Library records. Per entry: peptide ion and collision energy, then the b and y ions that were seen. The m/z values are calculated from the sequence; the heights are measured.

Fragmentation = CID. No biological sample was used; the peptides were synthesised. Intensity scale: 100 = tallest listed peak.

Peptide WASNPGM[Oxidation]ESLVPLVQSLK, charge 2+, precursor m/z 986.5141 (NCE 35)
345.156   1 <b3>
347.229   2 <y3>
459.199   2 <b4>
475.287   6 <y4>
542.342   1 <y10²⁺>
574.356   4 <y5>
613.273   2 <b6>
680.381   1 <y12²⁺>
687.440   1 <y6>
708.892   1 <y13²⁺>
757.418   30 <y14²⁺>
760.308   3 <b7>
784.493   100 <y7>
814.440   8 <y15²⁺>
857.956   10 <y16²⁺>
883.561   24 <y8>
889.351   3 <b8>
893.474   3 <y17²⁺>
996.645   4 <y9>
1083.677   13 <y10>
1089.467   8 <b10>
1188.535   39 <b11>
1212.720   7 <y11>
1285.588   2 <b12>
1359.755   3 <y12>
1398.672   2 <b13>
1416.777   3 <y13>
1497.741   6 <b14>
1513.829   36 <y14>
1625.799   2 <b15>
1627.872   1 <y15>
1712.831   1 <b16>
1714.904   1 <y16>
1825.915   1 <b17>

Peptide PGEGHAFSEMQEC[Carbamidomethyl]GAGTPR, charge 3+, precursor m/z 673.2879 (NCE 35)
239.606   5 <b5²⁺>
272.172   27 <y2>
275.124   5 <b6²⁺>
284.124   5 <b3>
341.146   11 <b4>
348.659   8 <b7²⁺>
359.669   18 <y7²⁺>
373.219   24 <y3>
392.175   4 <b8²⁺>
424.190   14 <y8²⁺>
430.241   52 <y4>
478.204   12 <b5>
488.219   16 <y9²⁺>
501.278   27 <y5>
522.216   41 <b10²⁺>
549.242   23 <b6>
558.299   100 <y6>
586.245   88 <b11²⁺>
618.261   31 <y11²⁺>
650.767   69 <b12²⁺>
661.777   46 <y12²⁺>
696.310   20 <b7>
718.330   85 <y7>
730.782   52 <b13²⁺>
735.311   13 <y13²⁺>
759.293   32 <b14²⁺>
783.342   6 <b8>
794.811   47 <b15²⁺>
823.322   16 <b16²⁺>
839.359   6 <y15²⁺>
847.373   76 <y8>
867.870   7 <y16²⁺>
873.846   43 <b17²⁺>
912.385   27 <b9>
922.372   11 <b18²⁺>
932.391   4 <y17²⁺>
975.431   20 <y9>
1043.425   25 <b10>
1106.472   5 <y10>
1171.484   22 <b11>
1300.526   10 <b12>
1322.546   3 <y12>

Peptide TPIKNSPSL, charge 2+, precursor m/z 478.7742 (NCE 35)
199.108   10 <b2>
219.134   5 <y2>
312.192   10 <b3>
316.187   15 <y3>
321.184   1 <b6²⁺>
323.182   1 <y6²⁺>
369.711   10 <b7²⁺>
379.724   13 <y7²⁺>
403.219   5 <y4>
413.227   25 <b8²⁺>
428.250   100 <y8²⁺>
440.287   3 <b4>
517.262   3 <y5>
554.330   2 <b5>
641.362   11 <b6>
645.357   31 <y6>
738.414   3 <b7>
758.441   32 <y7>
825.446   7 <b8>
855.493   3 <y8>

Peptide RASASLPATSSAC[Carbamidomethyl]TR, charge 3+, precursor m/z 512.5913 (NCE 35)
158.092   1 <b3²⁺>
175.119   4 <y1>
193.611   1 <b4²⁺>
218.602   1 <y3²⁺>
228.146   1 <b2>
237.127   1 <b5²⁺>
254.121   1 <y4²⁺>
276.167   4 <y2>
293.669   2 <b6²⁺>
297.637   1 <y5²⁺>
315.178   1 <b3>
341.153   6 <y6²⁺>
342.195   16 <b7²⁺>
377.714   16 <b8²⁺>
386.215   1 <b4>
391.677   13 <y7²⁺>
428.238   34 <b9²⁺>
436.197   27 <y3>
471.754   17 <b10²⁺>
473.247   10 <b5>
475.722   41 <y9²⁺>
507.234   30 <y4>
515.270   1 <b11²⁺>
550.788   15 <b12²⁺>
575.780   2 <y11²⁺>
586.331   100 <b6>
594.266   34 <y5>
611.298   1 <y12²⁺>
630.804   4 <b13²⁺>
654.814   2 <y13²⁺>
681.298   34 <y6>
681.328   34 <b14²⁺>
683.383   3 <b7>
690.333   2 <y14²⁺>
754.421   12 <b8>
782.346   10 <y7>
853.383   3 <y8>
855.468   4 <b9>
942.500   1 <b10>
950.436   2 <y9>
1029.532   1 <b11>
1100.569   1 <b12>

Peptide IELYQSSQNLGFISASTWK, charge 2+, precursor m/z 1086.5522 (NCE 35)
333.192   3 <y2>
356.218   4 <b3>
434.240   9 <y3>
519.281   5 <b4>
521.272   19 <y4>
555.303   1 <y10²⁺>
592.309   16 <y5>
612.325   1 <y11²⁺>
647.340   10 <b5>
676.354   1 <y12²⁺>
679.341   93 <y6>
719.870   1 <y13²⁺>
734.372   6 <b6>
792.425   42 <y7>
821.404   7 <b7>
827.415   8 <y15²⁺>
908.947   26 <y16²⁺>
939.493   24 <y8>
949.463   9 <b8>
965.489   24 <y17²⁺>
996.515   100 <y9>
1063.505   14 <b9>
1109.599   27 <y10>
1176.589   43 <b10>
1223.642   40 <y11>
1233.611   8 <b11>
1351.700   17 <y12>
1380.679   18 <b12>
1438.733   28 <y13>
1493.763   42 <b13>
1525.765   48 <y14>
1580.796   9 <b14>
1651.833   12 <b15>
1653.823   18 <y15>
1738.865   4 <b16>
1816.886   3 <y16>
1839.912   3 <b17>
1929.970   1 <y17>

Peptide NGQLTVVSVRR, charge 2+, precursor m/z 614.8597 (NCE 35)
172.072   1 <b2>
175.119   13 <y1>
300.130   57 <b3>
308.698   3 <y5²⁺>
331.220   7 <y2>
358.232   5 <y6²⁺>
408.756   13 <y7²⁺>
413.214   25 <b4>
430.288   8 <y3>
465.298   25 <y8²⁺>
514.262   9 <b5>
517.320   33 <y4>
527.804   6 <b10²⁺>
529.327   26 <y9²⁺>
557.838   42 <y10²⁺>
616.389   1 <y5>
712.399   7 <b7>
715.457   24 <y6>
799.431   100 <b8>
816.505   34 <y7>
898.499   2 <b9>
929.589   17 <y8>
1054.600   84 <b10>
1057.648   3 <y9>
1114.669   1 <y10>

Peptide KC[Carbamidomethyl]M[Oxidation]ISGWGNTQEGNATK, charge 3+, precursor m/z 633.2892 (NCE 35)
217.124   1 <y4²⁺>
218.588   1 <b3²⁺>
248.160   16 <y2>
275.130   7 <b4²⁺>
289.133   3 <b2>
310.156   3 <y6²⁺>
319.198   17 <y3>
347.157   2 <b6²⁺>
374.185   8 <y7²⁺>
424.709   22 <y8²⁺>
433.241   10 <y4>
436.168   9 <b3>
440.196   32 <b7²⁺>
468.707   34 <b8²⁺>
481.731   25 <y9²⁺>
490.262   63 <y5>
510.241   31 <y10²⁺>
525.728   22 <b9²⁺>
549.252   36 <b4>
576.252   100 <b10²⁺>
603.281   28 <y11²⁺>
619.305   87 <y6>
636.284   5 <b5>
640.282   4 <b11²⁺>
675.308   16 <y13²⁺>
693.306   27 <b6>
704.803   42 <b12²⁺>
731.850   47 <y14²⁺>
733.314   18 <b13²⁺>
747.363   62 <y7>
790.335   25 <b14²⁺>
805.367   29 <y15²⁺>
825.854   56 <b15²⁺>
848.411   26 <y8>
876.377   54 <b16²⁺>
879.385   57 <b7>
885.383   11 <y16²⁺>
936.407   39 <b8>
962.454   15 <y9>
1019.475   25 <y10>
1050.450   38 <b9>
1151.497   7 <b10>
1205.555   1 <y11>
1262.576   1 <y12>

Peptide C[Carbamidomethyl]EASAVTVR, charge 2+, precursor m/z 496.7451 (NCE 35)
175.119   5 <y1>
237.655   1 <y4²⁺>
273.174   4 <y5²⁺>
274.187   5 <y2>
290.081   39 <b2>
352.208   1 <y7²⁺>
361.118   37 <b3>
375.235   31 <y3>
416.730   1 <y8²⁺>
448.150   13 <b4>
474.303   39 <y4>
519.187   6 <b5>
545.341   30 <y5>
618.255   8 <b6>
632.373   52 <y6>
703.410   100 <y7>
719.303   2 <b7>
818.371   1 <b8>
832.452   3 <y8>